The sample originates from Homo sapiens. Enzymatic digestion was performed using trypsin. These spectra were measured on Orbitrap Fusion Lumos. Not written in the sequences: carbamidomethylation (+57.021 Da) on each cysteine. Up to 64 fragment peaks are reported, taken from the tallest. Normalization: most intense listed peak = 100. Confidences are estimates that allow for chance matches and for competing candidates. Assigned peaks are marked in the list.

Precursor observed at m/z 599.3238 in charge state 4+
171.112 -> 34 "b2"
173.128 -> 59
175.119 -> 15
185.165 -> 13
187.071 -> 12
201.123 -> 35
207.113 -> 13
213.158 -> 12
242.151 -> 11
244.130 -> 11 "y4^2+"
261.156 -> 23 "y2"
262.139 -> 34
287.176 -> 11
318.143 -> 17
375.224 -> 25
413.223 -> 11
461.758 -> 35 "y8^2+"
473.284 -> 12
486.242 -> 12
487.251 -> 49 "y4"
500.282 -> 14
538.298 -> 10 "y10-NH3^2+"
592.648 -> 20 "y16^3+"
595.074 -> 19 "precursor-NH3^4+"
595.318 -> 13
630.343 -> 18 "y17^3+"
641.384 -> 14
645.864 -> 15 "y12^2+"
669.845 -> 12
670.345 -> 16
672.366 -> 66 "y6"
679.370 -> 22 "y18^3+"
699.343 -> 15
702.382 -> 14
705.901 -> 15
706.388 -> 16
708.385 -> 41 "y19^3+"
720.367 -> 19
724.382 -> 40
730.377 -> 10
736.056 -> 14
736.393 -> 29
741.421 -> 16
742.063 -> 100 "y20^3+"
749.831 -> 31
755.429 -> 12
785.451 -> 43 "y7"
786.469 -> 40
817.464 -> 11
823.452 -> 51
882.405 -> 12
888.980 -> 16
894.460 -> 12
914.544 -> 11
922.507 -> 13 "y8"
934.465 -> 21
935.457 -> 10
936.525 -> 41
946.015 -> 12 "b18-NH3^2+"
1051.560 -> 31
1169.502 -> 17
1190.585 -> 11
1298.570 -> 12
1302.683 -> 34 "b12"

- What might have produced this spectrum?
  GITSFLVDRDTPGLHIGKPENK
Confidence: 99%